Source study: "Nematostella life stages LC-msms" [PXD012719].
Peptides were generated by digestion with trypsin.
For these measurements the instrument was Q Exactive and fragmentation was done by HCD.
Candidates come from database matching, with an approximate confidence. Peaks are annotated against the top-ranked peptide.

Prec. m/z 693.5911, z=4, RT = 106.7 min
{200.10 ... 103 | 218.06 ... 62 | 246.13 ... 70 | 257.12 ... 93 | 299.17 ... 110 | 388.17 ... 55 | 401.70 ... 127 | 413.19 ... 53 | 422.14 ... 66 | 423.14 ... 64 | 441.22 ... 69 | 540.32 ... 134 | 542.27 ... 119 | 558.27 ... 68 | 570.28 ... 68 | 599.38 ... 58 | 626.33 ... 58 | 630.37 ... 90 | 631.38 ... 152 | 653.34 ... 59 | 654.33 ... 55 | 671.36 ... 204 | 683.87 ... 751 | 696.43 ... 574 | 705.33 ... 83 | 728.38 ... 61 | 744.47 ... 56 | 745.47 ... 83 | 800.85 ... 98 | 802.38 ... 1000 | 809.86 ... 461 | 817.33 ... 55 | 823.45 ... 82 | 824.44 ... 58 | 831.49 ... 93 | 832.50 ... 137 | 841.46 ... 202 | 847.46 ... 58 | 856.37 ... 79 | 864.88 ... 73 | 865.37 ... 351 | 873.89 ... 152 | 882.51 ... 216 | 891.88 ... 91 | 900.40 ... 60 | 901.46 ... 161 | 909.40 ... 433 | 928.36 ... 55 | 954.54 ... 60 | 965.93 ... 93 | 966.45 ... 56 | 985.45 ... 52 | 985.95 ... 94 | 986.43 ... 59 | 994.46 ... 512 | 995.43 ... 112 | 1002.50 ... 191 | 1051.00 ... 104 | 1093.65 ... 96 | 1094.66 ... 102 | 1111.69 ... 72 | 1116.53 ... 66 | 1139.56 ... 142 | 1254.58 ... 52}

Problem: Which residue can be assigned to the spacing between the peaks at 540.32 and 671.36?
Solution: Between the peaks lies a gap of 131.04, matching methionine (M), for which the residue mass is 131.04.

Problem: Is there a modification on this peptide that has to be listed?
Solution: Modified: yes (carbamidomethylation on C14).

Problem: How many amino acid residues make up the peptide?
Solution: 25 amino acid residues.

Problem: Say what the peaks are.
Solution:
y3: 441.22
y4: 542.27
y5: 705.33
y6: 802.38
y6++: 401.70
y7: 901.46
y8: 1002.50
y9: 1139.56
y9++: 570.28
y10: 1254.58
y13++: 809.86
y14++: 873.89
y15++: 909.40
y16++: 965.93
y17++: 994.46
y18++: 1051.00
y19++: 1116.53
b6: 540.32
b7: 671.36
b9: 841.46
b10: 954.54
y13-H2O++: 800.85
y14-H2O++: 864.88
y14-NH3++: 865.37
y15-H2O++: 900.40
y17-H2O++: 985.45
y17-NH3++: 985.95
b7-H2O: 653.34
b7-NH3: 654.33
b9-H2O: 823.45
b9-NH3: 824.44
internal AQ: 200.10
internal GC[Carbamidomethyl]: 218.06
internal GAQ: 257.12
internal GIGA: 299.17
internal GAQM: 388.17

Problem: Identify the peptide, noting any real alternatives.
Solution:
#1 IGIGAQMLGLAQGC[Carbamidomethyl]FDHTVPYTHER (prob. 99%)

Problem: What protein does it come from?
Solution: Short/branched chain specific acyl-CoA dehydrogenase, mitochondrial (NEMVEDRAFT_v1g118418, A7SHB8), residues 247 to 271.